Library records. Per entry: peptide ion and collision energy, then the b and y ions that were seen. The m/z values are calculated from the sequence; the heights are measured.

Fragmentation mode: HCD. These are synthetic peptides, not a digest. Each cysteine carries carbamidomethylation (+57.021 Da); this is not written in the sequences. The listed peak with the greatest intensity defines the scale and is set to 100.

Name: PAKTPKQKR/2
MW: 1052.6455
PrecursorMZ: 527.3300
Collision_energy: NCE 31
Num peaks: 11
169.097 20 b2
175.119 18 y1
297.192 33 b3
398.240 40 b4
443.285 30 y7^2
478.804 30 y8^2
656.420 100 y5
757.468 52 y6
879.541 9 b8
885.563 26 y7
956.600 8 y8

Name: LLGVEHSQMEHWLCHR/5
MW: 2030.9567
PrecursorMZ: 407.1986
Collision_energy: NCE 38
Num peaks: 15
156.593 2 y2^2
175.119 87 y1
227.175 15 b2
293.150 1 y4^2
312.178 32 y2
386.190 2 y5^2
454.719 13 y6^2
472.209 68 y3
584.761 5 y8^2
585.293 100 y4
692.306 6 y10^2
771.372 99 y5
908.431 26 y6
1037.473 10 y7
1168.514 9 y8

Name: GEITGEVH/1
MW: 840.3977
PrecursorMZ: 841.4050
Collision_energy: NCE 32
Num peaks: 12
156.077 100 y1
187.071 11 b2
255.145 62 y2
300.155 13 b3
384.188 8 y3
401.203 18 b4
441.209 27 y4
458.225 5 b5
542.257 29 y5
587.267 21 b6
655.341 10 y6
686.336 9 b7

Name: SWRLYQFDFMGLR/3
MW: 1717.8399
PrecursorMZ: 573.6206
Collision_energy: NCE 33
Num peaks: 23
175.119 19 y1
274.119 9 b2
288.203 3 y2
312.170 3 y5^2
345.224 63 y3
353.687 4 b5^2
417.716 6 b6^2
430.220 20 b3
476.265 68 y4
491.251 2 b7^2
543.304 19 b4
548.764 2 b8^2
623.333 100 y5
706.367 45 b5
723.372 27 y11^2
738.360 77 y6
816.411 5 y12^2
834.426 52 b6
885.429 55 y7
981.494 4 b7
1013.487 7 y8
1096.521 28 b8
1243.589 5 b9

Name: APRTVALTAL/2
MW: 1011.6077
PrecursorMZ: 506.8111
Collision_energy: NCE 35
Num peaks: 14
132.102 66 y1
203.139 63 y2
263.161 3 b5^2
298.679 8 b6^2
304.187 7 y3
325.198 6 b3
355.221 3 b7^2
405.745 12 b8^2
441.264 5 b9^2
525.314 29 b5
596.352 98 b6
709.436 100 b7
810.483 75 b8
881.520 37 b9

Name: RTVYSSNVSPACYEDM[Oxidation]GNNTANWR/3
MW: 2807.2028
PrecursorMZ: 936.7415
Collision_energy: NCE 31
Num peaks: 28
175.119 31 y1
357.224 8 b3
361.198 36 y2
404.701 3 b7^2
454.235 5 b8^2
475.241 41 y3
497.751 7 b9^2
520.288 14 b4
546.278 33 y4
607.320 9 b5
647.326 25 y5
694.352 11 b6
761.369 22 y6
808.395 61 b7
875.412 13 y7
907.463 42 b8
907.865 5 y15^2
932.433 49 y8
994.495 100 b9
1079.469 14 y9
1081.449 4 b19^2
1162.585 18 b11
1194.496 16 y10
1322.616 16 b12
1485.679 3 b13
1486.602 12 y12
1614.722 4 b14
1729.749 3 b15

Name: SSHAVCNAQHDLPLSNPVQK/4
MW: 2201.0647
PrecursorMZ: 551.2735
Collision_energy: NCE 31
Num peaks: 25
147.113 6 y1
236.150 10 y4^2
275.171 8 y2
293.171 2 y5^2
312.130 6 b3
374.240 4 y3
383.167 8 b4
403.168 4 b11^3
441.756 3 y8^2
471.293 38 y4
482.236 5 b5
546.736 3 b10^2
585.336 10 y5
604.249 66 b11^2
660.791 100 b12^2
672.367 27 y6
709.318 10 b13^2
765.860 6 b14^2
785.452 4 y7
809.376 3 b15^2
827.346 2 b8
882.504 1 y8
955.405 3 b9
1207.491 1 b11
1320.575 4 b12

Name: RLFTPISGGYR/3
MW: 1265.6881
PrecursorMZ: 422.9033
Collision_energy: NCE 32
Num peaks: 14
175.119 10 y1
259.658 1 b4^2
270.132 1 y5^2
270.192 5 b2
338.182 1 y2
375.201 1 y7^2
395.204 8 y3
417.261 13 b3
452.225 24 y4
518.309 95 b4
539.257 100 y5
652.341 10 y6
728.445 5 b6
749.394 5 y7